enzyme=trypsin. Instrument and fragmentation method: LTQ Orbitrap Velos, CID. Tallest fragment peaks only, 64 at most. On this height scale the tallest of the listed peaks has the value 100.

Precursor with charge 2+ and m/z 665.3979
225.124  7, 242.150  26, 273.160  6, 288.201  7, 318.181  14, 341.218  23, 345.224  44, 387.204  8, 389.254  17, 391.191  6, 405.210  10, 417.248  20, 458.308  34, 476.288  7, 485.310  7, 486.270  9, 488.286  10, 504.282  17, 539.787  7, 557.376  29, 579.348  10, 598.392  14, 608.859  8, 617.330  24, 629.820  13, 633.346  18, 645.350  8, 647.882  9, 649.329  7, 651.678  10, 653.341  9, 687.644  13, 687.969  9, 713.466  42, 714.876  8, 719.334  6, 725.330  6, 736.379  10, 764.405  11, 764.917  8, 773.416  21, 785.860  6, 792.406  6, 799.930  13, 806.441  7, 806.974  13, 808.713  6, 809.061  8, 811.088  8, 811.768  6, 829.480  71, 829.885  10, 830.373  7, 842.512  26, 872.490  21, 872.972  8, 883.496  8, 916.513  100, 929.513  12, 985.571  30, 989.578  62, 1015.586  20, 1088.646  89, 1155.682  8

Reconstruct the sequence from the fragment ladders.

The precursor ion (m/z 665.3979, charge 2+) has a neutral mass of 1328.781 Da.

y series (read from the C-terminus; start 19.018, water plus a proton):
y2 288.201: +269.183 = maybe L/I + R; order not shown
y3 345.224: +57.023 = G
y4 458.308: +113.084 = L/I
y5 557.376: +99.068 = V
y 713.466: +156.090 = maybe R, or G + V; order not shown
y 842.512: +129.046 = E
y 989.578: +147.066 = F
y 1088.646: +99.068 = V
Difference between MH+ and the last y ion: 241.14 = maybe L/I + Q; order not shown

b ladder, starting at 1.007 for a proton, read from the N-terminus:
b2 242.150: +241.143 = maybe L/I + Q; order not shown
b3 341.218: +99.068 = V
b4 488.286: +147.068 = F
b5 617.330: +129.044 = E
b 773.416: +156.086 = maybe R, or G + V; order not shown
b 872.490: +99.074 = V
b 985.571: +113.081 = L/I
b 1155.682: +170.111 = maybe A + V, or G + L/I; order not shown
End of the b ladder to MH+ - H2O: 156.10 = R

From b 1155.682, y 288.201 and the neutral mass: 113.09 = L/I

The steps fix {241.143}VFE{156.086}VLGLR, where a mass stands for residues that they leave open. Read L as L or I.

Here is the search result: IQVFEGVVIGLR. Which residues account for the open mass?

The gap of 241.143 is IQ, calculated 241.143.
The gap of 156.086 is GV, calculated 156.090.
Its calculated mass is 1328.782 Da, and the precursor gives 1328.781.

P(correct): 99%
Annotated peaks:
mz,ion
1088.65,y10
989.58,y9
345.22,y3
713.47,y7
458.31,y4
985.57,b9
557.38,y5
242.15,b2
842.51,y8
617.33,b5
341.22,b3
872.49,b8
773.42,b7
488.29,b4
608.86,y11++
1155.68,b11
225.12,b2-NH3
288.20,y2